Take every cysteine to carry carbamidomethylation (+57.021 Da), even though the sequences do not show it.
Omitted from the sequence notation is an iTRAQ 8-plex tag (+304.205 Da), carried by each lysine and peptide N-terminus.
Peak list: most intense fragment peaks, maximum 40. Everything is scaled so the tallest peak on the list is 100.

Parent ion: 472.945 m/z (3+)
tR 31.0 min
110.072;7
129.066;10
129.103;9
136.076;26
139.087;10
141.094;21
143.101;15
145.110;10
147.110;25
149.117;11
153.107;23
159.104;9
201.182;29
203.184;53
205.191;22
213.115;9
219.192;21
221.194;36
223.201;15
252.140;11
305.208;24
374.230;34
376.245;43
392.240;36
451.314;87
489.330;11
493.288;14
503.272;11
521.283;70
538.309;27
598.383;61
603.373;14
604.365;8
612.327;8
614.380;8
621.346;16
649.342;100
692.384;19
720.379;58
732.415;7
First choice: SEQAVFK
Conf.: 99%
Lower-ranked matches: nothing close
Modified residues: only the fixed ones
Chemical formula: C50[13C]14H105N15[15N]2O18
Monoisotopic mass: 1415.8234 Da
Matched intensity: 48%
Cleavages seen: 6 of 6
Precursor neutral mass: 1415.813 Da
Specificity: one end was not made by the enzyme
Order not fixed by the main ion series: none
Peaks accounted for: b3 at 649.342; y1 at 451.314; b2 at 521.283; y2 at 598.383; b4 at 720.379; b1 at 392.240; whole tag at 305.208; a4 at 692.384; a3 at 621.346; a2 at 493.288; b2-H2O at 503.272

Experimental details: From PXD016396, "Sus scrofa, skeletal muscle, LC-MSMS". The origin of the sample is Sus scrofa domesticus. Sample conditions: run type: fraction series; strain: Duroc x Landrace x Large White crossbred; material: longissimus dorsi skeletal muscle; multiplexed diets: control (1.31% lysine), lysine deficiency (0.83% lysine), lysine rescue, pooled reference; fraction: 10. enzyme=trypsin. Instrument: Orbitrap Fusion, HCD.